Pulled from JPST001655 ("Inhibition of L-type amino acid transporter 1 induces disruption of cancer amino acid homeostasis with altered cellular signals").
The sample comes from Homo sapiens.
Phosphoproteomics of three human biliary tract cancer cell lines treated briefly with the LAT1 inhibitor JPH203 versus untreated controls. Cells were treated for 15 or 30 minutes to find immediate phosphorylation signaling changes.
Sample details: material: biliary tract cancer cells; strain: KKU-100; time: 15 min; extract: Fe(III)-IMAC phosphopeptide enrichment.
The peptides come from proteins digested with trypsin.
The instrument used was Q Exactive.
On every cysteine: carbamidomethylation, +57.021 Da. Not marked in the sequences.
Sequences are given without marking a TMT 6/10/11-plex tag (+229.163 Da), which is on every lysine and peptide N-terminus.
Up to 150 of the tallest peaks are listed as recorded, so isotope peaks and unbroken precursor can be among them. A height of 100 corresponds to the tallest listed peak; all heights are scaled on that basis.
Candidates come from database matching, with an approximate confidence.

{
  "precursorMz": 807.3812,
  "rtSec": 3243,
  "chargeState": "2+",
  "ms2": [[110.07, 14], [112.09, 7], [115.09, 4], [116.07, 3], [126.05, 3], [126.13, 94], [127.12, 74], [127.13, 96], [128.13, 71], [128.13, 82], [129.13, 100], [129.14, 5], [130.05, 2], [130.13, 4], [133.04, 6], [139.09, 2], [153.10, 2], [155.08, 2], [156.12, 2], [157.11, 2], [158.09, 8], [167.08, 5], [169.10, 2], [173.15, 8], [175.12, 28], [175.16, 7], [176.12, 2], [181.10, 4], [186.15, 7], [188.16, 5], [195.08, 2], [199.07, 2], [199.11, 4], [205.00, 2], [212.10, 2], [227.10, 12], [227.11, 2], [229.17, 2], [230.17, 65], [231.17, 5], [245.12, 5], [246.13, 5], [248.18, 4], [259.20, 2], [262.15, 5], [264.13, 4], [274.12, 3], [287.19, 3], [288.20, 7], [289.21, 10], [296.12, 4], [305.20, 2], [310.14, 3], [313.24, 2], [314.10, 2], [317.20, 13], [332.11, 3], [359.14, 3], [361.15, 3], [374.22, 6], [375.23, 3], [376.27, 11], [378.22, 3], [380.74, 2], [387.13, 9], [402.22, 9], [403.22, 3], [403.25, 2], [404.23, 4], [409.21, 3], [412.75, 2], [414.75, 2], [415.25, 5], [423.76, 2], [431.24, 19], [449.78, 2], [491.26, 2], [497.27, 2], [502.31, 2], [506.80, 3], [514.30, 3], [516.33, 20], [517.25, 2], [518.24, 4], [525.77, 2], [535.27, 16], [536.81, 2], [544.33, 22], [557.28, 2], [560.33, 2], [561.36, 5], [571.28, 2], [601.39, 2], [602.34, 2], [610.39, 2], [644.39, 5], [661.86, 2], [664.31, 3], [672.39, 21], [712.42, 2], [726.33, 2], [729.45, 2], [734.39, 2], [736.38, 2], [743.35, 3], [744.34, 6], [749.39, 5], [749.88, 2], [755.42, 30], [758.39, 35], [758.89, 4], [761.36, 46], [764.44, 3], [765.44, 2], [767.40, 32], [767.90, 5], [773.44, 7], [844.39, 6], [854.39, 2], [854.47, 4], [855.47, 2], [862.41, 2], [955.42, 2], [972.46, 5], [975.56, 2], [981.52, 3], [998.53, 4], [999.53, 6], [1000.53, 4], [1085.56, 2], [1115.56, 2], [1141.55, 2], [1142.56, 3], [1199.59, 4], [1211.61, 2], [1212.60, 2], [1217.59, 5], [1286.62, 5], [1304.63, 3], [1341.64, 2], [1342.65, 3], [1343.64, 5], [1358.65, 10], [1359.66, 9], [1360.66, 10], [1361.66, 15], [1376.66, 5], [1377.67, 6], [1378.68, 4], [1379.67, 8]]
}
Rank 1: SGGLQT[+79.9663]PECLSR
Estimated confidence: near certain, 99%
PTMs: phosphorylation on T6 | Molecular formula: C60[13C]4H110N18[15N]O25PS | Precursor mass error: -0.3 ppm | Backbone bonds with an ion: 11 of 11 | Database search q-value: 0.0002 | Source protein: Forkhead box protein K1 (FOXK1, P85037) | Organism: Homo sapiens | Observed mass: 1612.748 Da | Order not shown by the fragments: none
Fragment ions: immonium R-NH3 at 112.09 | tag reporter at 126.13 | tag reporter at 127.12 | tag reporter at 127.13 | tag reporter at 128.13 | tag reporter at 128.13 | tag reporter at 129.13 | tag reporter at 129.14 | tag reporter at 130.13 | immonium C(cam) at 133.04 | y1-H2O at 157.11 | y1-NH3 at 158.09 | y1 at 175.12 | y1 isotope at 176.12 | internal PE-CO at 199.11 | internal PE at 227.10 | tag ion at 230.17 | tag ion isotope at 231.17 | y2-NH3 at 245.12 | internal CL-CO at 246.13 | y2 at 262.15 | internal CL at 274.12 | a1 at 289.21 | b1 at 317.20 | internal CLS at 361.15 | b2 at 374.22 | y3 at 375.23 | internal PEC at 387.13 | a3 at 403.25 | b3 at 431.24 | a4 at 516.33 | y4-H2O at 517.25 | y4-NH3 at 518.24 | y4 at 535.27 | b4 at 544.33 | a5 at 644.39 | y5 at 664.31 | b5 at 672.39 | y6-H2O at 743.35 | y6-NH3 at 744.34 | b6-H3PO4 at 755.42 | p-H3PO4++ at 758.39 | p-H3PO4++ isotope at 758.89 | y6 at 761.36 | y7-H3PO4 at 844.39 | y8-H3PO4 at 972.46 | b8-H3PO4 at 981.52 | b9-H3PO4 at 1141.55 | y10-H3PO4 at 1142.56 | y11-H3PO4 at 1199.59